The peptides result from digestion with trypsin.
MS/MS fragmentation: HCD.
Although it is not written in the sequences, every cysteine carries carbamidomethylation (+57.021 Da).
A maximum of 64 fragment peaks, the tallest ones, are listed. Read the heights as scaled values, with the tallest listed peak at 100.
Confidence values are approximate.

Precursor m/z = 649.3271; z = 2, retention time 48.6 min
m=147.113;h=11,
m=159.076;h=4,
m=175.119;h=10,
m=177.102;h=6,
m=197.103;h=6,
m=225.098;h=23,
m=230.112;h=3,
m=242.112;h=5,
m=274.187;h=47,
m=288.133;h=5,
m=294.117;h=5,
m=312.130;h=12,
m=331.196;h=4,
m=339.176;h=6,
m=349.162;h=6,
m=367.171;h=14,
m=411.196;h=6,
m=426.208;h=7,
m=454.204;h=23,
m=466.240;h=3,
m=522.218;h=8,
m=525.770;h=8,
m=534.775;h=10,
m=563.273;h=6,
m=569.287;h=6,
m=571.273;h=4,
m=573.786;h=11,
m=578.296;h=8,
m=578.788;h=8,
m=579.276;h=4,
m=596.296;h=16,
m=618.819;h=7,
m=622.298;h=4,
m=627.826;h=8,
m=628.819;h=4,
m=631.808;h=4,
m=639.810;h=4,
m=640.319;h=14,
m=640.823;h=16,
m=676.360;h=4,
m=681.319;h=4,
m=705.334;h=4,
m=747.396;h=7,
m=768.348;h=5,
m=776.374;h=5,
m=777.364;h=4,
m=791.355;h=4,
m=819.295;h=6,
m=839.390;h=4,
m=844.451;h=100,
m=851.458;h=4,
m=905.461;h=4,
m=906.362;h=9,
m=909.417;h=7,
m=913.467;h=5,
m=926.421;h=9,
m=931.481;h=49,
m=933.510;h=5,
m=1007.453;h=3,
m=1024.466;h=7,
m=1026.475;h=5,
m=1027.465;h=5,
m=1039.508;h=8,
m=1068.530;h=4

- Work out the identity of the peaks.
  844.45 y8; 931.48 y9; 274.19 y2; 454.20 b4; 225.10 int(SH); 640.82 prec-H2O++ M+1; 640.32 prec-H2O++; 367.17 b3; 312.13 int(SHS); 534.78 y10++; 175.12 y1; 578.30 y11++; 525.77 y10-H2O++; 1024.47 b10; 426.21 a4; 747.40 y7; 563.27 y5; 197.10 int(SH-CO); 349.16 b3-H2O; 339.18 a3; 569.29 y11-H2O++; 294.12 int(SHS-H2O); 913.47 y9-H2O; 571.27 int(PALSSD); 1068.53 y10; 622.30 b6; 676.36 y6; 230.11 b2; 466.24 y9++

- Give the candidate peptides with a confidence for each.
  1. [Carbamyl]-VSHSPALSSDVR (prob. 0.99)

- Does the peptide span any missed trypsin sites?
  Zero.

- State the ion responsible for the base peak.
  m/z 844.451 is assigned as y8, that is, the last 8 residues (PALSSDVR), charge 1+.

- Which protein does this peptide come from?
  AT-rich interactive domain-containing protein 2 (ARID2, Q68CP9), residues 1493 to 1504.